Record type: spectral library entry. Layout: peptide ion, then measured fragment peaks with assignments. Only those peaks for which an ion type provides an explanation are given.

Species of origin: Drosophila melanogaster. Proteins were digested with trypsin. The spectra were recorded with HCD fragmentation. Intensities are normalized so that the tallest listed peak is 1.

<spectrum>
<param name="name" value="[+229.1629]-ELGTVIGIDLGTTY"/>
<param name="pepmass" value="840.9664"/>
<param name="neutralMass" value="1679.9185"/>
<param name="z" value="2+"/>
<mz_values>136.076 141.066 143.118 159.077 171.113 173.129 175.108 182.082 183.113 185.092 201.124 203.103 229.119 230.170 265.119 283.129 286.140 331.219 359.213 399.225 423.189 444.303 472.299 529.320 602.373 612.357 630.367 701.442 711.425 729.436 899.542 984.633 1012.625 1109.643 1127.654 1240.737 1297.768</mz_values>
<intensity_values>0.153 0.028 0.128 0.055 0.141 0.057 0.059 0.155 0.036 0.211 0.192 0.070 0.118 0.191 0.065 0.193 0.186 0.047 0.185 0.096 0.032 0.022 0.114 0.144 0.125 0.132 0.598 0.181 0.159 1.000 0.657 0.035 0.064 0.023 0.477 0.029 0.030</intensity_values>
<annotation>"immonium Y" "internal GT-18" "internal LG-28" "internal GT" "internal LG" "internal TV-28" "internal TT-28" "y1" "internal TV-18" "internal TT-18" "internal TV" "internal TT" "internal ID" "whole tag" "y2-18" "y2" "internal GID" "a1" "b1" "internal IGID" "y4-18" "a2" "b2" "b3" "a4" "b4-18" "b4" "a5" "b5-18" "b5" "b7" "a8" "b8" "b9-18" "b9" "b10" "b11"</annotation>
</spectrum>
Confidence: firm

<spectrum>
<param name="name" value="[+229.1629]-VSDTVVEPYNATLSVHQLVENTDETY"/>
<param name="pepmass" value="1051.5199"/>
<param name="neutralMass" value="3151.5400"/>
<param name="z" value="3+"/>
<mz_values>110.072 136.076 182.082 186.088 198.088 199.072 199.108 215.140 216.099 217.083 226.083 227.103 229.119 230.170 233.129 242.150 244.094 245.078 261.124 265.119 266.125 283.129 301.244 313.115 328.115 329.239 331.126 341.219 346.125 375.167 379.210 446.205 452.226 478.279 509.188 531.299 547.254 614.338 632.348 703.422 731.416 802.491 830.485 931.534 959.528 971.511 1035.541 1092.087 1141.620 1219.645 1333.686 1687.874 1786.938</mz_values>
<intensity_values>0.279 0.266 0.184 0.034 0.033 0.072 0.065 0.032 0.061 0.109 0.046 0.066 0.055 0.232 0.092 0.039 0.041 0.091 0.102 0.061 0.152 0.216 0.074 0.036 0.051 0.134 0.043 0.031 0.031 0.141 0.031 0.087 0.054 0.050 0.035 0.225 0.033 0.046 0.258 0.074 0.565 0.050 0.418 0.060 1.000 0.072 0.142 0.085 0.051 0.044 0.059 0.042 0.032</intensity_values>
<annotation>"immonium H" "immonium Y" "y1" "internal NA" "internal NT-18" "internal DT-18" "internal EP-28" "internal TL" "internal NT" "internal DT" "internal EN-18" "internal EP" "internal VE" "whole tag" "internal PY-28" "internal QL" "internal EN" "internal DE" "internal PY" "y2-18" "internal HQ" "y2" "a1" "internal NTD-18" "internal TDE-18" "b1" "internal NTD" "internal QLV" "internal TDE" "internal PYN" "internal HQL" "internal PYNA" "internal SVHQ" "internal VHQL" "y4-18" "b3" "internal PYNAT" "b4-18" "b4" "a5" "b5" "a6" "b6" "a7" "b7" "b16^2" "b17^2" "b18^2" "b19^2" "b9" "b10" "b14-18" "b15-18"</annotation>
</spectrum>
Confidence: firm

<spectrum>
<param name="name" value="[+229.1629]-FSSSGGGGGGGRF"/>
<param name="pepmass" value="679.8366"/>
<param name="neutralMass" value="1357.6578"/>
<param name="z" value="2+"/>
<mz_values>112.087 120.081 166.087 172.072 229.093 230.170 305.161 322.188 349.244 362.183 377.239 436.277 464.272 476.227 523.309 533.249 533.293 551.304 590.270 597.299 607.295 610.341 620.326 638.337 647.293 664.318 670.832 695.358 704.311 721.339 724.381 752.379 781.403 791.344 808.372 809.402 838.429 866.423 878.376 895.399 923.445 964.428 965.409 980.466 982.436 1009.486 1037.489</mz_values>
<intensity_values>0.128 0.209 0.084 0.060 0.050 1.000 0.220 0.029 0.295 0.029 0.292 0.060 0.207 0.029 0.087 0.050 0.036 0.120 0.045 0.143 0.046 0.067 0.038 0.117 0.038 0.047 0.085 0.116 0.073 0.141 0.034 0.143 0.040 0.034 0.134 0.161 0.048 0.180 0.030 0.156 0.160 0.068 0.037 0.126 0.524 0.034 0.084</intensity_values>
<annotation>"immonium R-17" "immonium F" "y1" "internal GGG" "internal GGGG" "whole tag" "y2-17" "y2" "a1" "y3-17" "b1" "a2" "b2" "y5-17" "a3" "y6-17" "b3-18" "b3" "y7-17" "b12^2" "y7" "a4" "b4-18" "b4" "y8-17" "y8" "p-18^2" "b5" "y9-17" "y9" "a6" "b6" "a7" "y10-17" "y10" "b7" "a8" "b8" "y11-17" "y11" "b9" "y12-18" "y12-17" "b10" "y12" "a11" "b11"</annotation>
</spectrum>
Confidence: firm

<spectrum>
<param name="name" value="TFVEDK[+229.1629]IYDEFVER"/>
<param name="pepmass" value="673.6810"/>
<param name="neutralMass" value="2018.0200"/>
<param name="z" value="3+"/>
<mz_values>112.087 120.081 136.076 157.109 158.093 175.119 221.129 230.171 249.125 304.163 408.141 522.801 531.807 550.301 661.334 679.343 794.371 949.522 957.435 1070.517</mz_values>
<intensity_values>0.061 1.000 0.532 0.053 0.141 0.686 0.113 0.689 0.057 0.086 0.100 0.098 0.133 0.112 0.086 0.466 0.329 0.110 0.700 0.261</intensity_values>
<annotation>"immonium R-17" "immonium F" "immonium Y" "y1-18" "y1-17" "y1" "a2" "whole tag" "b2" "y2" "internal YDE" "b7-18^2" "b7^2" "y4" "y5-18" "y5" "y6" "b6" "y7" "y8"</annotation>
</spectrum>
Confidence: firm